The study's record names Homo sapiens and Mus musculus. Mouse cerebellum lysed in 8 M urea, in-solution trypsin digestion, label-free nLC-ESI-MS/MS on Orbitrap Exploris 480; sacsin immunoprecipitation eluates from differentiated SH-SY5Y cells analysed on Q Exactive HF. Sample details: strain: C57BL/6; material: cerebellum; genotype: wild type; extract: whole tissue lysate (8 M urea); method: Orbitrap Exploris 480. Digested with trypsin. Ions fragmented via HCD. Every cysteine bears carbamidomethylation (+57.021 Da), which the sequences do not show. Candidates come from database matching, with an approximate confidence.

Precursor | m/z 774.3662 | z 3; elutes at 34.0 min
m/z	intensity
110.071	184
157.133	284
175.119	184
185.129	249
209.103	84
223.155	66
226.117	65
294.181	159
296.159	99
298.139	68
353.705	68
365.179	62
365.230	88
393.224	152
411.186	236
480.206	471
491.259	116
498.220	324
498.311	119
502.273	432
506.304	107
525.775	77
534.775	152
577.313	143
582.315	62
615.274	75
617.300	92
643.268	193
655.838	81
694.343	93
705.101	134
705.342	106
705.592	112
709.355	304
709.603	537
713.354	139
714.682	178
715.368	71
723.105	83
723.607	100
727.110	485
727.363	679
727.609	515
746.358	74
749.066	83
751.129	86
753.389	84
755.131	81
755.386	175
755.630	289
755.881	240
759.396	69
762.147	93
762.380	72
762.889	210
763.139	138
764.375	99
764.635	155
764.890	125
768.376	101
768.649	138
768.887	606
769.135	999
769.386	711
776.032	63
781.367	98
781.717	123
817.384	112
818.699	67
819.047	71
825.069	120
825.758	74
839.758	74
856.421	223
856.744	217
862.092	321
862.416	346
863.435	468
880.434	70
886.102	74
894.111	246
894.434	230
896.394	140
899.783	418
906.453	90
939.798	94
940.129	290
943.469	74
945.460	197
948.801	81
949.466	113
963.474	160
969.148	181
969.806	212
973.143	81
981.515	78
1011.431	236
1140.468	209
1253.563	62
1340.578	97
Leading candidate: KRNVPQEESLEDSDVDADFK [90%]
Monoisotopic mass: 2320.0819 Da | Error: -2.2 ppm | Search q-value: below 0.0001 | Precursor neutral mass: 2320.077 Da | Residues whose order the peaks leave open: K1-V4, P5-E8, S13-D14, D16-D18, F19-K20
Peaks accounted for: {"1011.431": "y9", "1140.468": "y10", "294.181": "y2", "534.775": "b9^2", "896.394": "y8", "713.354": "b12^2", "498.311": "b4", "491.259": "b8^2", "768.376": "precursor-H2O^3", "1340.578": "y12", "694.343": "y6", "655.838": "b11^2", "981.515": "b8", "525.775": "b9-H2O^2", "353.705": "b6-NH3^2", "298.139": "y5^2", "582.315": "b10-H2O^2", "1253.563": "y11"}